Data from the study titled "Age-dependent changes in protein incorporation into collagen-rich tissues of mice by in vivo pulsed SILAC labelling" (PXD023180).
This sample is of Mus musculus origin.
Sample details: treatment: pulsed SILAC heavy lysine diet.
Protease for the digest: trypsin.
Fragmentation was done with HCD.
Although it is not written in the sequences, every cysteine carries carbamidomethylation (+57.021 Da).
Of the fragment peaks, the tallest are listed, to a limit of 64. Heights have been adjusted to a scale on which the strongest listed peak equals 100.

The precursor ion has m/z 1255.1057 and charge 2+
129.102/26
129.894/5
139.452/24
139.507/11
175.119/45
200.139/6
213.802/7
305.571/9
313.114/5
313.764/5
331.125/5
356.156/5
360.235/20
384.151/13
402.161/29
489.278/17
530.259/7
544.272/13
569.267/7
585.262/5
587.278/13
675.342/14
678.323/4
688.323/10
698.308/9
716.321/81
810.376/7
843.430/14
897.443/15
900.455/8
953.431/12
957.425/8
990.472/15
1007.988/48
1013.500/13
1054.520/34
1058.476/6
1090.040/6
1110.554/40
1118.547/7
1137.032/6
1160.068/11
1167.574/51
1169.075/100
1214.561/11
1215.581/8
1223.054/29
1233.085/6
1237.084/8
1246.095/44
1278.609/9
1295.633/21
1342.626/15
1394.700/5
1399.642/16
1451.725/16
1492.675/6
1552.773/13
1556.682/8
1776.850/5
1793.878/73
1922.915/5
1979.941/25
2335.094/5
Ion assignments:
- y1, 175.119
- y3, 360.235
- y4, 489.278
- y6, 675.342
- y8, 843.430
- y9, 900.455
- y10, 1013.500
- y11, 1110.554
- y12, 1167.574
- y13, 1295.633
- y14, 1394.700
- y15, 1451.725
- y16, 1552.773
- y19, 1793.878
- y19^2+, 897.443
- y20, 1922.915
- y21, 1979.941
- y21^2+, 990.472
- y22^2+, 1054.520
- y23^2+, 1090.040
- y24^2+, 1118.547
- y25^2+, 1169.075
- b4, 331.125
- b5, 402.161
- b6, 530.259
- b7, 587.278
- b8, 716.321
- b11, 957.425
- b12, 1058.476
- b14, 1214.561
- b15, 1342.626
- b16, 1399.642
- b26, 2335.094
- y13-NH3, 1278.609
- y19-NH3, 1776.850
- y25-H2O^2+, 1160.068
- b4-H2O, 313.114
- b5-H2O, 384.151
- b7-H2O, 569.267
- b8-H2O, 698.308
- a8, 688.323
- prec-H2O^2+, 1246.095
- internal AK, 200.139
Proposed peptide: GDTGAKGEP[Oxidation]GATGVQGPP[Oxidation]GPAGEEGKR
Reliability: 70%
Lower-ranked matches: another sequence or form (30%)